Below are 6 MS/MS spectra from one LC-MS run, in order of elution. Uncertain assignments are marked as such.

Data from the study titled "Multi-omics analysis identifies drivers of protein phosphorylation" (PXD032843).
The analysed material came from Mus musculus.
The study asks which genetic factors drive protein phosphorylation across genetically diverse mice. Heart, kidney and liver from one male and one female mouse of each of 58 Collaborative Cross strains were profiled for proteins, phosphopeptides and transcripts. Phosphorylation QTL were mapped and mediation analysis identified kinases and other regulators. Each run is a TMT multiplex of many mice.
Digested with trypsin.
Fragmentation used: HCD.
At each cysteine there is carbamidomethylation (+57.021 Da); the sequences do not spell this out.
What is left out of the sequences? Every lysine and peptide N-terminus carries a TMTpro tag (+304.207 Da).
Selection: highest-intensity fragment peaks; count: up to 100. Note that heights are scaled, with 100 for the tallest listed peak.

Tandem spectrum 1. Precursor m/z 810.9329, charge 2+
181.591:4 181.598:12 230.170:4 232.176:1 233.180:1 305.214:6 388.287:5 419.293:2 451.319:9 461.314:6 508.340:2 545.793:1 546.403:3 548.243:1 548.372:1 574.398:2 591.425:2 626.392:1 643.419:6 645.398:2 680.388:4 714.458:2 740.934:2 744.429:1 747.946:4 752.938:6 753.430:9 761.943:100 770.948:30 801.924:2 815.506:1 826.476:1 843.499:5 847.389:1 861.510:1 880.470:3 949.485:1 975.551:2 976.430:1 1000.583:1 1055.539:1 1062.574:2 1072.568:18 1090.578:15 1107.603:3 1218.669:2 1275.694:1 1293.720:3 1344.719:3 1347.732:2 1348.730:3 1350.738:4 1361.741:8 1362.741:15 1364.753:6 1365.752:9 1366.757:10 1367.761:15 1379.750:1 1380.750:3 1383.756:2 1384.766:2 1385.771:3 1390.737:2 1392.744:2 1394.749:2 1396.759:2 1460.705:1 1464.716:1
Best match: RLS(ph)AEGGDK
Reliability: 0.99
Error: -1.0 ppm
Bonds covered: 5 of 8
Neutral mass: 1619.851 Da
Order not shown by the fragments: A4-E5, G6-D8
Peak identities:
intact tag	305.214
y1	451.319
b1	461.314
a2	546.403
b2	574.398
b3-H3PO4	643.419
y4	680.388
b4-H3PO4	714.458
precursor-H3PO4++	761.943
precursor-H2O++	801.924
b5-H3PO4	843.499
y6	880.470
y7-H3PO4	949.485
y8-H3PO4	1062.574
b8-H3PO4	1072.568

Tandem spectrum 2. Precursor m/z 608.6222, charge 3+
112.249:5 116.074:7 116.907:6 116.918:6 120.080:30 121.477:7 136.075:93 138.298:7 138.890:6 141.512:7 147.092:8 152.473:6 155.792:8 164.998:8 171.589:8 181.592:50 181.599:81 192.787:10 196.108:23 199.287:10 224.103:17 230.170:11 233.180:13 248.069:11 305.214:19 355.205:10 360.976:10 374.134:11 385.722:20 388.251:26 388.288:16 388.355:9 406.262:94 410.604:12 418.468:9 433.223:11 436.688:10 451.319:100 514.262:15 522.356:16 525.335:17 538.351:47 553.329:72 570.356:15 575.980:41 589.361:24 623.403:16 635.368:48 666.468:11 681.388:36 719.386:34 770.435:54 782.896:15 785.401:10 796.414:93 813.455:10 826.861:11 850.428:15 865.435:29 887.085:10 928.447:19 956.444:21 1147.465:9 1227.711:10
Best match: TFQDCYS(ph)SK
Reliability: 0.99
Error: -0.6 ppm
Bonds covered: 7 of 8
Neutral mass: 1822.845 Da
Order not shown by the fragments: Y6-S7
Peak identities:
F immonium	120.080
Y immonium	136.075
intact tag	305.214
y4-H3PO4++	385.722
b1	406.262
y1	451.319
a2	525.335
y2	538.351
b2	553.329
b3	681.388
y4-H3PO4	770.435
b4	796.414
a5	928.447
b5	956.444

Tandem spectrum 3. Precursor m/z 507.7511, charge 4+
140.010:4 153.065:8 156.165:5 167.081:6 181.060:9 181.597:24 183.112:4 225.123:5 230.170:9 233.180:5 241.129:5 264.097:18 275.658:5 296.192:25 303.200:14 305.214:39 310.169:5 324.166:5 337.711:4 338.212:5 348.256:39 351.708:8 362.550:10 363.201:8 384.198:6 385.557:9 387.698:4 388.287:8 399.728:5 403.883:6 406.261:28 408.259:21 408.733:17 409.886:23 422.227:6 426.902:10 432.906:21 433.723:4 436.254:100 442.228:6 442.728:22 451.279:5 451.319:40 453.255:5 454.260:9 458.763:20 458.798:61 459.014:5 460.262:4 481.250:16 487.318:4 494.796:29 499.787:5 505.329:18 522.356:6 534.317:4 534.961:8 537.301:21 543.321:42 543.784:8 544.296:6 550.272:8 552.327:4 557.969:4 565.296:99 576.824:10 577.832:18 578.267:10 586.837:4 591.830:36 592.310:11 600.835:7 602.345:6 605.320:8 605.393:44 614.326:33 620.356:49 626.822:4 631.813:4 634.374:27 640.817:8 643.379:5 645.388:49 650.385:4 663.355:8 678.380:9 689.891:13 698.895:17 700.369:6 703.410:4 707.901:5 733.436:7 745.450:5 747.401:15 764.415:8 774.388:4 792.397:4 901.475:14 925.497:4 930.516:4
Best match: MELS(ph)PSRAS(ph)PGK
Reliability: 0.98
Error: -2.8 ppm
Bonds covered: 7 of 11
Neutral mass: 2026.975 Da
Order not shown by the fragments: S6-S9, P10-G11
Peak identities:
y3++	303.200
intact tag	305.214
y4-H3PO4++	337.711
a1	408.259
b1	436.254
y6-H3PO4++	451.279
y1	451.319
y7-H3PO4++	494.796
a2	537.301
y8-H3PO4++	543.321
y7++	543.784
b7-H3PO4++	544.296
b2	565.296
y8++	592.310
y3	605.393
y9-H3PO4++	626.822
a3	650.385
b3	678.380
y5-H3PO4	745.450
b4-H3PO4	747.401

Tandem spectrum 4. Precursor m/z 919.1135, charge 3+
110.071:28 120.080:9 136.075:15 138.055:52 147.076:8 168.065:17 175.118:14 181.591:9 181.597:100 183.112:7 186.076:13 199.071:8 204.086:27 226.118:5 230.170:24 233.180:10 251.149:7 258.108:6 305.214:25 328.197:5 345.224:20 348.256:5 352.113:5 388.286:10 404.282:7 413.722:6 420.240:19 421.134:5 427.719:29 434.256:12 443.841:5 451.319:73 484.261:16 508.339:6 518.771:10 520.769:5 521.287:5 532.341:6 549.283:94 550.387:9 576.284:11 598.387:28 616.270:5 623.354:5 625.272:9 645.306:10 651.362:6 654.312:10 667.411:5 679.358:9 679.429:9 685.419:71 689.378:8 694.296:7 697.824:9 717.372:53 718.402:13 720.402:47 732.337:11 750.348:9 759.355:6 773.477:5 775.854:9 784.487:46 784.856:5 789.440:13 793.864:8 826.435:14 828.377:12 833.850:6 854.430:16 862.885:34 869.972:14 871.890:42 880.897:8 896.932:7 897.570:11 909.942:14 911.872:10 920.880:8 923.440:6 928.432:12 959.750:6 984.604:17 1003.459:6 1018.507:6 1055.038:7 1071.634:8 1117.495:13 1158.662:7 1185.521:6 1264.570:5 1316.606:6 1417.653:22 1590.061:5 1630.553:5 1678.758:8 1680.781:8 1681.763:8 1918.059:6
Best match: EDPAHLS(ph)DSSSSSSSIVSFK
Reliability: 0.99
Error: -2.2 ppm
Bonds covered: 15 of 19
Neutral mass: 2754.319 Da
Order not shown by the fragments: P3-A4, S7-D8
Peak identities:
H immonium	110.071
F immonium	120.080
internal HL	251.149
intact tag	305.214
b5++	427.719
b1	434.256
y1	451.319
b6++	484.261
b7-H3PO4++	518.771
a2	521.287
b2	549.283
b8-H3PO4++	576.284
y2	598.387
b8-H2O++	616.270
y9++	623.354
b8++	625.272
y3-H2O	667.411
y3	685.419
a4	689.378
b4	717.372
b12-H3PO4++	750.348
y4	784.487
b13-H3PO4++	793.864
a5	826.435
b13-H2O++	833.850
b5	854.430
b15-H3PO4++	880.897
y5	897.570
b15-H2O++	920.880
y6	984.604
y18-H3PO4++	1055.038
y7	1071.634
y8	1158.662

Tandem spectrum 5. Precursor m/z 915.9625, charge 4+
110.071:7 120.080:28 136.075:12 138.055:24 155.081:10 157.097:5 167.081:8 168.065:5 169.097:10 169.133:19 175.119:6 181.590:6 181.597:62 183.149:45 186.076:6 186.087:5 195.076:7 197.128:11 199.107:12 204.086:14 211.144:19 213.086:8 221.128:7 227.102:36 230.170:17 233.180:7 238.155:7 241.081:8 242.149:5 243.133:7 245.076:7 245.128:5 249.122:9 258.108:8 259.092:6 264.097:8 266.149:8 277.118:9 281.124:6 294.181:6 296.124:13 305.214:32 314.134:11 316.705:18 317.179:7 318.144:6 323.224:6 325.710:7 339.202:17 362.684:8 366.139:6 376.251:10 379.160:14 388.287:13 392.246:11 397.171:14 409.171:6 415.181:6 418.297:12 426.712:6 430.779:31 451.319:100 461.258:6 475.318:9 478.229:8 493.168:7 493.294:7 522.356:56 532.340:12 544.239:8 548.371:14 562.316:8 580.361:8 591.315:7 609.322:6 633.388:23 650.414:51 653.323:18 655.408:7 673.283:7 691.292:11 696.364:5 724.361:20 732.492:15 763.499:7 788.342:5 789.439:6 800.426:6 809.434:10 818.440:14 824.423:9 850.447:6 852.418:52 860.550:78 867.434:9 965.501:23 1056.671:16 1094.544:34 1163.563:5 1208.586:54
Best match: STCAQLENPS(ph)VETLPESTFEPVPIQAK
Reliability: 0.40
Other possibilities: STCAQLENPSVETLPES(ph)TFEPVPIQAK 0.25; STCAQLENPSVET(ph)LPESTFEPVPIQAK 0.20; STCAQLENPSVETLPEST(ph)FEPVPIQAK 0.15
The peaks do not settle the modification site.
Neutral mass: 3659.821 Da
Peak identities under the best match:
F immonium	120.080
internal PV-CO	169.133
internal LP-CO	183.149
internal PV	197.128
internal PE-CO	199.107
internal LP	211.144
internal TF-CO	221.128
internal PE	227.102
internal QL	242.149
internal LE	243.133
internal TF	249.122
internal FE	277.118
internal PVP	294.181
internal PES-H2O	296.124
intact tag	305.214
internal PES	314.134
y3++	325.710
internal PIQ	339.202
b1	392.246
internal PEST	415.181
y5++	430.779
y1	451.319
internal PS(ph)VE	493.168
b2	493.294
y2	522.356
y3-NH3	633.388
y3	650.414
b3	653.323
internal PESTFE	691.292
a4	696.364
b4	724.361
y4	763.499
a5	824.423
b5	852.418
y5	860.550
b6	965.501
y7	1056.671
b7	1094.544
b8	1208.586

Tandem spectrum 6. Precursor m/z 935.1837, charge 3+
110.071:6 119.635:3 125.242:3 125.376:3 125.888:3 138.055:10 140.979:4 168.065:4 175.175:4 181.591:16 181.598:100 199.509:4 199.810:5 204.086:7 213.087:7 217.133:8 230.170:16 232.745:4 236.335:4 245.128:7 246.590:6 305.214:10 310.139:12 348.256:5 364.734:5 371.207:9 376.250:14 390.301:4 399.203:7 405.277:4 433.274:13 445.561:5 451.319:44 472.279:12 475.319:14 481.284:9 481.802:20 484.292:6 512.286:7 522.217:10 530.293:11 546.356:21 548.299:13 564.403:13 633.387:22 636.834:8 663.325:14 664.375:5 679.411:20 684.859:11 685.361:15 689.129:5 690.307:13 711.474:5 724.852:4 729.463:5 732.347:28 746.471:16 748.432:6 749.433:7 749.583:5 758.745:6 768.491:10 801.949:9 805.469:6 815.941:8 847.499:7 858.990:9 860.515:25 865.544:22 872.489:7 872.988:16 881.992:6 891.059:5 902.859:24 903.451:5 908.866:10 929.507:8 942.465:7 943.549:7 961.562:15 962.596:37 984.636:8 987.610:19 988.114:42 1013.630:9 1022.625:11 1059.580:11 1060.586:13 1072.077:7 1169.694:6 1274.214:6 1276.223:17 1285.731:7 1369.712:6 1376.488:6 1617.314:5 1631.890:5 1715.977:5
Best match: QDDS(ph)PPRPIIGPALPPGFIK
Reliability: 0.99
Error: -1.3 ppm
Bonds covered: 10 of 19
Neutral mass: 2802.529 Da
Order not shown by the fragments: P5-L14
Peak identities:
intact tag	305.214
internal PPGF	399.203
a1	405.277
b1	433.274
y1	451.319
y6++	481.802
internal PPGFI	512.286
b2-H2O	530.293
b2	548.299
y2	564.403
b3	663.325
y3	711.474
b4-H3PO4	732.347
y4	768.491
b13-H3PO4++	815.941
y5	865.544
b14-H3PO4++	872.489
precursor-NH3+++	929.507
y6	962.596
y16++	987.610
y16++ M+1	988.114